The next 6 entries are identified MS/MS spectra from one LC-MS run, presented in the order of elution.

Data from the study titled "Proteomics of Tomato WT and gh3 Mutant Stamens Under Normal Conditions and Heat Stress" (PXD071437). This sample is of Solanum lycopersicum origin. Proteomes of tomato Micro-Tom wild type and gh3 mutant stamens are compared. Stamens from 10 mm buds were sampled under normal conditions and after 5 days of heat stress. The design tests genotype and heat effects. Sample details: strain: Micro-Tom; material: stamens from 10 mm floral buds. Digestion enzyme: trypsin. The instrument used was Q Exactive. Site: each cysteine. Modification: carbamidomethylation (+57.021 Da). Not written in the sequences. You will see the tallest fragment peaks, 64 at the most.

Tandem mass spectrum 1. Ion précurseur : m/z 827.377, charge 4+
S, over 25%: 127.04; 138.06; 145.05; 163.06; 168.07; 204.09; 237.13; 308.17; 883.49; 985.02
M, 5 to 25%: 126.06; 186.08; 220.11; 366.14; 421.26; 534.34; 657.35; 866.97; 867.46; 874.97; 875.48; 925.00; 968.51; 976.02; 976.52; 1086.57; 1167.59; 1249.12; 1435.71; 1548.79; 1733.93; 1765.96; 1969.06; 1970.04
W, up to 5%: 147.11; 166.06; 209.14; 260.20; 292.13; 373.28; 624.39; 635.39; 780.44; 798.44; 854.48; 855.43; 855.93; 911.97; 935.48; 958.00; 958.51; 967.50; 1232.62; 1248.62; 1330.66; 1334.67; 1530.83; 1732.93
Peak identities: 147.11: y1 +K, 260.20: y2 +I, 373.28: y3 +L, 624.39: y5 +NH, 854.48: y7 +ET, 968.51: y8 +N, 1232.62: y10 +TY, 237.13: b2 +VH, 308.17: b3 +A, 421.26: b4 +I, 534.34: b5 +L, 635.39: b6 +T, 780.44: b7-H2O, 209.14: a2, 138.06: ox HexNAc fragment, 168.07: ox HexNAc-2H2O, 186.08: ox HexNAc-H2O, 204.09: ox HexNAc, 366.14: ox HexHexNAc, 883.49: Y0 2+, 985.02: Y1 2+, 1086.57: Y2 2+, 1167.59: Y3 2+, 1248.62: Y4 2+, 1765.96: Y0, 1969.06: Y1, 1249.12: Y4 2+ isotope
Candidates, best first: {"VHAILTYN[Glycan:HexNAc2Hex7]ETNHLIK": "90%"}
Explained intensity: 55%; Bonds covered: 11 of 14

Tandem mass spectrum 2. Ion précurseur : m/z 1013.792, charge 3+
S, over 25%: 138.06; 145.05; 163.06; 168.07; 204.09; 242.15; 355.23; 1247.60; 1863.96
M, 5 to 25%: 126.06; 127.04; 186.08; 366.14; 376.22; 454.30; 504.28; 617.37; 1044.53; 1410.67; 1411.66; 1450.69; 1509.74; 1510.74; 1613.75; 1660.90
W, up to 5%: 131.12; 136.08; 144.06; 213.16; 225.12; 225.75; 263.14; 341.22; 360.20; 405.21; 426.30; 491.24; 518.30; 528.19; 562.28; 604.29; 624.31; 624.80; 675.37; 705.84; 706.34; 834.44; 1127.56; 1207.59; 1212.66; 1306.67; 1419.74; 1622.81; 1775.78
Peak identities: 360.20: y3 +NAR, 491.24: y4 +M, 562.28: y5 +A, 675.37: y6 +L, 1044.53: y10, 1207.59: y11 +Y, 604.29: y11 2+, 1306.67: y12 +V, 1419.74: y13 +I, 242.15: b2 +IQ, 355.23: b3 +I, 454.30: b4 +V, 617.37: b5 +Y, 225.12: b2-NH3, 426.30: a4, 138.06: ox HexNAc fragment, 144.06: ox HexNAc fragment, 168.07: ox HexNAc-2H2O, 186.08: ox HexNAc-H2O, 204.09: ox HexNAc, 366.14: ox HexHexNAc, 528.19: ox Hex2HexNAc, 1660.90: Y0, 1863.96: Y1, 213.16: internal-IV, 263.14: internal-VY, 341.22: internal-QIV, 376.22: internal-IVY, 504.28: internal-QIVY, 136.08: immonium Y
Candidates, best first: {"IQIVYPN[Glycan:HexNAc2Hex6]GTLAMNAR": "90%"}
Explained intensity: 62%; Bonds covered: 8 of 14

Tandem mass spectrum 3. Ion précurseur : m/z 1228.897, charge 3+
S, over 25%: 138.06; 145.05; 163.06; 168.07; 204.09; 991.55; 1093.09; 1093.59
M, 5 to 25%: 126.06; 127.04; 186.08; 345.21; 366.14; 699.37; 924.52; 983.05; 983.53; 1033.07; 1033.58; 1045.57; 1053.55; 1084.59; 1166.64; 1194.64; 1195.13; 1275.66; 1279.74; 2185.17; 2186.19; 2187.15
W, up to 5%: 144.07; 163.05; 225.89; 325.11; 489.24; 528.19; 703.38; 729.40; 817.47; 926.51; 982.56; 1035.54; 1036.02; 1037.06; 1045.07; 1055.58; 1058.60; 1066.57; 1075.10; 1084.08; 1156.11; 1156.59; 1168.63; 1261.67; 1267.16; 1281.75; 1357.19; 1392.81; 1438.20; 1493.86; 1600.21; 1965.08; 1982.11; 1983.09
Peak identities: 345.21: y3 +PTK, 699.37: y6 +PQE, 924.52: y8 +PK, 1053.55: y9 +E, 1166.64: y10 +I, 1392.81: y12 +LL, 1493.86: y13 +T, 489.24: b5, 703.38: b7 +TL, 1058.60: b10 +LIE, 1035.54: y9-H2O, 138.06: ox HexNAc fragment, 144.07: ox HexNAc fragment, 168.07: ox HexNAc-2H2O, 186.08: ox HexNAc-H2O, 204.09: ox HexNAc, 366.14: ox HexHexNAc, 528.19: ox Hex2HexNAc, 991.55: Y0 2+, 1093.09: Y1 2+, 1194.64: Y2 2+, 1275.66: Y3 2+, 1982.11: Y0, 2185.17: Y1, 1093.59: Y1 2+ isotope, 1195.13: Y2 2+ isotope, 2186.19: Y1 isotope
Candidates, best first: {"IGFN[Glycan:HexNAc2Hex8]GTLLIEPKPQEPTK": "90%"}
Explained intensity: 65%; Bonds covered: 8 of 17

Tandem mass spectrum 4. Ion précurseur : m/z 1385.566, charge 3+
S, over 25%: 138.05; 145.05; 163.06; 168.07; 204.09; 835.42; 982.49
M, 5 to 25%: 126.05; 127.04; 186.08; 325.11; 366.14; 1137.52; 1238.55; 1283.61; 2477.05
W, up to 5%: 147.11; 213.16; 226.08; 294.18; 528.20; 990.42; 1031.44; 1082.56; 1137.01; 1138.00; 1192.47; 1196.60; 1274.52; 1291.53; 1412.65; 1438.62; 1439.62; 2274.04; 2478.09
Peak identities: 147.11: y1 +K, 294.18: y2 +F, 835.42: y7, 982.49: y8 +F, 1196.60: y10 +DV, 1283.61: y11 +S, 1412.65: y12 +E, 213.16: b2 +VL, 990.42: b8, 1192.47: b10 +SD, 1291.53: b11 +V, 1438.62: b12 +F, 1274.52: b11-NH3, 138.05: ox HexNAc fragment, 168.07: ox HexNAc-2H2O, 186.08: ox HexNAc-H2O, 204.09: ox HexNAc, 366.14: ox HexHexNAc, 528.20: ox Hex2HexNAc, 1137.01: Y0 2+, 1238.55: Y1 2+, 1439.62: b12 isotope
Candidates, best first: {"VLMGWCNESDVFPTDDIFK carrying about 1882 Da of N-glycan of unsettled composition": "90%"}

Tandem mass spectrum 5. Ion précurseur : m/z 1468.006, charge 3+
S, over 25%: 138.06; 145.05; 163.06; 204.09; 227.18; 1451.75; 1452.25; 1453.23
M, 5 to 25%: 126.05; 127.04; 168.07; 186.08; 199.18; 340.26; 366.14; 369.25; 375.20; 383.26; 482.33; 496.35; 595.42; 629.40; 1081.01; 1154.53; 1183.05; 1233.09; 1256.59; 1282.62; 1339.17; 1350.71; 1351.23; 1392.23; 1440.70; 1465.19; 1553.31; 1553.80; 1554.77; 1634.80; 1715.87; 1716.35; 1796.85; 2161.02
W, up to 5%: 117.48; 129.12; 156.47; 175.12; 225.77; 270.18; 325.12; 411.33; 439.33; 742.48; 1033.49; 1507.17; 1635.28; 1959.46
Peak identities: 175.12: y1 +R, 375.20: y3 +AE, 1440.70: y12, 227.18: b2 +II, 340.26: b3 +I, 439.33: b4 +V, 496.35: b5 +G, 595.42: b6 +V, 742.48: b7 +F, 199.18: a2, 411.33: a4, 138.06: ox HexNAc fragment, 168.07: ox HexNAc-2H2O, 186.08: ox HexNAc-H2O, 204.09: ox HexNAc, 366.14: ox HexHexNAc, 1451.75: Y1 2+, 1553.31: Y2 2+, 270.18: internal-IVG, 369.25: internal-IVGV, 383.26: internal-IIVG, 1452.25: Y1 2+ isotope
Candidates, best first: {"IIIVGVFPEFSGEKFEN[Glycan:HexNAc2Hex8]FTAVAER": "90%"}
Explained intensity: 53%; Bonds covered: 9 of 23

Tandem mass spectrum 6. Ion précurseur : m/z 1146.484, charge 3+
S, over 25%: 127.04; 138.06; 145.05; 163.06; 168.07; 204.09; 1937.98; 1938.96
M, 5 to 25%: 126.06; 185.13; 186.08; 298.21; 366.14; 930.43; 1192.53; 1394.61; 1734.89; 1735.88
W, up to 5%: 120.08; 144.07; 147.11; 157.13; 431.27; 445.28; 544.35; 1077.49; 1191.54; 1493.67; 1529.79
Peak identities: 147.11: y1 +K, 930.43: y8, 1077.49: y9 +F, 1191.54: y10 +N, 185.13: b2 +AL, 298.21: b3 +L, 445.28: b4 +F, 544.35: b5 +V, 157.13: a2, 138.06: ox HexNAc fragment, 144.07: ox HexNAc fragment, 168.07: ox HexNAc-2H2O, 186.08: ox HexNAc-H2O, 204.09: ox HexNAc, 366.14: ox HexHexNAc, 1734.89: Y0, 1937.98: Y1, 120.08: immonium F, 1192.53: y10 isotope, 1735.88: Y0 isotope
Candidates, best first: {"ALLFVN[Glycan:HexNAc2Hex8]FSSEFDAFK": "90%"}
Explained intensity: 59%; Bonds covered: 7 of 14